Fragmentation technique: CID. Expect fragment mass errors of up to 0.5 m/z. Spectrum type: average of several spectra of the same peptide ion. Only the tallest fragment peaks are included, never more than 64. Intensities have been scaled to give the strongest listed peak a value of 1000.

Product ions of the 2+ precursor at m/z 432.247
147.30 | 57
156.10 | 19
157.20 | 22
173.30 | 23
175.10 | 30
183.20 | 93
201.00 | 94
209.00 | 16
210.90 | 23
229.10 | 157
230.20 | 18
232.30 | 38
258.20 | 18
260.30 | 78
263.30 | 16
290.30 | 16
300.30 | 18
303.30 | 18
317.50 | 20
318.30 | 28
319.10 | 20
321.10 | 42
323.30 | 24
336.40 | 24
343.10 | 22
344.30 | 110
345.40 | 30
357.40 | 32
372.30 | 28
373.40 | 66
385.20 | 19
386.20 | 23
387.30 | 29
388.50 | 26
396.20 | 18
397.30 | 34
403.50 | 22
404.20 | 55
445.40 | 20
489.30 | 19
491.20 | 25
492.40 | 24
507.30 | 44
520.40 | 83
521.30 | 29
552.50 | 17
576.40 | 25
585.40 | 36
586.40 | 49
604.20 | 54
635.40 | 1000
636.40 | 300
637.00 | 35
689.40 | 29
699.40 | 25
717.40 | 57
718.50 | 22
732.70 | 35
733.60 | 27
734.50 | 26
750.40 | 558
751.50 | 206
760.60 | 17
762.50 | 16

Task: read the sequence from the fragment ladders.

Precursor m/z 432.247 at 2+ works out to 862.479 Da neutral mass.

For the y series, read from the C-terminus and start from water plus a proton (19.018):
y1 147.30: +128.28 = K/Q
y2 260.30: +113.00 = L/I
y3 373.40: +113.10 = L/I
y4 520.40: +147.00 = F
y5 635.40: +115.00 = D
y6 750.40: +115.00 = D
Difference between MH+ and the last y ion: 113.09 = L/I

b series, N-terminal residue first, counted from a proton (1.007):
b2 229.10: +228.09 = tentatively D + L/I, or E + V, or M + P, or N + N, order unknown
b3 344.30: +115.20 = D
b4 491.20: +146.90 = F
b5 604.20: +113.00 = L/I
b6 717.40: +113.20 = L/I
Subtract the last b ion from the whole peptide (MH+, less water): 128.08 = K/Q

The sequence assigned to this spectrum is LDDFLIK, and its computed mass is 862.480 Da. These steps cannot tell L from I or K from Q.

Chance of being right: 0.99
Identified fragments: 147.30 y1, 260.30 y2, 373.40 y3, 520.40 y4, 635.40 y5, 750.40 y6, 229.10 b2, 344.30 b3, 491.20 b4, 604.20 b5, 717.40 b6, 586.40 b5-H2O, 699.40 b6-H2O, 201.00 a2, 521.30 y4 isotope, 636.40 y5 isotope, 718.50 b6 isotope, 751.50 y6 isotope